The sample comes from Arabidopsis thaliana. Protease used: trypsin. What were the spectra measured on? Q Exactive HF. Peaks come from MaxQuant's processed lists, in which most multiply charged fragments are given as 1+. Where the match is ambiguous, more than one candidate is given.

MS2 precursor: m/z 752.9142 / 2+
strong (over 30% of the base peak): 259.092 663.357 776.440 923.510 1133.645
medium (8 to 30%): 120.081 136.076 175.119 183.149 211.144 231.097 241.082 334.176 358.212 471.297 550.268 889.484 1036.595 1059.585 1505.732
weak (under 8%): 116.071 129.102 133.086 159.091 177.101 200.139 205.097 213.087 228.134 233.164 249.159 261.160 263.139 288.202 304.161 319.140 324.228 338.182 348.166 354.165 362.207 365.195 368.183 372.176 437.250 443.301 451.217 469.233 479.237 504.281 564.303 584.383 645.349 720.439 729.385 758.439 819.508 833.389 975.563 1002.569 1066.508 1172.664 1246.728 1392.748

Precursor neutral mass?
1503.814 Da, which is the difference m/z − 1.00728 multiplied by 2.

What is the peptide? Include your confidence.
EELPLFILANW(kyn)R (90%)

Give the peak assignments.
175.119 -> y1+ | 365.195 -> y2+ | 479.237 -> y3+ | 550.268 -> y4+ | 663.357 -> y5+ | 776.440 -> y6+ | 923.510 -> y7+ | 1036.595 -> y8+ | 1133.645 -> y9+ | 1246.728 -> y10+ | 259.092 -> b2+ | 372.176 -> b3+ | 469.233 -> b4+ | 729.385 -> b6+ | 348.166 -> y2-NH3+ | 241.082 -> b2-H2O+ | 354.165 -> b3-H2O+ | 451.217 -> b4-H2O+ | 564.303 -> b5-H2O+ | 231.097 -> a2+ | 183.149 -> int LP-CO | 211.144 -> int LP | 233.164 -> int LF-CO | 261.160 -> int LF | 324.228 -> int LPL | 358.212 -> int PLF | 471.297 -> int LPLF | 584.383 -> int PLFIL | 120.081 -> imm F | 159.091 -> imm W